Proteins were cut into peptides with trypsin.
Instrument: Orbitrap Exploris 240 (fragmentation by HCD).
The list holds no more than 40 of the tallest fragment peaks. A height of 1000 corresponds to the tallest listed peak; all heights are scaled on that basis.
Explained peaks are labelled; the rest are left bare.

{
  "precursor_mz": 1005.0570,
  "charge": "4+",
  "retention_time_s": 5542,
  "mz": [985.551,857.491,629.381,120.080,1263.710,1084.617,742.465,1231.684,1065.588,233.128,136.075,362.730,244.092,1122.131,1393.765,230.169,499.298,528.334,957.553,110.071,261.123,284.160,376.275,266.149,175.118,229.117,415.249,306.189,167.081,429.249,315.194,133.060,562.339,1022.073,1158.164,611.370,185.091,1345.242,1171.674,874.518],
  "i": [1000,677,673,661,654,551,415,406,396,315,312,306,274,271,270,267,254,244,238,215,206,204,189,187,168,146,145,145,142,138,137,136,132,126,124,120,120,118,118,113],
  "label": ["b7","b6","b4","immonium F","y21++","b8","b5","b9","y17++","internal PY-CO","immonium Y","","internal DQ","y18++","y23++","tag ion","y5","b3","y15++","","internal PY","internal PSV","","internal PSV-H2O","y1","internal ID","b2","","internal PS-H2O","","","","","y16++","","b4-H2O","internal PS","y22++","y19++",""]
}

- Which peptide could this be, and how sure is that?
  [+229.1629]-GQLTIDQVFPYPSVLSEEQAQFLK[+229.1629]ELVGPVAR (99%)

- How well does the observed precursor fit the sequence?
  Calculation gives m/z 1005.0580, hence an error of -1.0 ppm.

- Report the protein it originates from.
  Very long-chain specific acyl-CoA dehydrogenase, mitochondrial (Acadvl, P50544), residues 81 to 112.

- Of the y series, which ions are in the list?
  y1, y5, y15, y16, y17, y18, y19, y21, y22 and y23.

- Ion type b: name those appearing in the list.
  b2, b3, b4, b5, b6, b7, b8 and b9.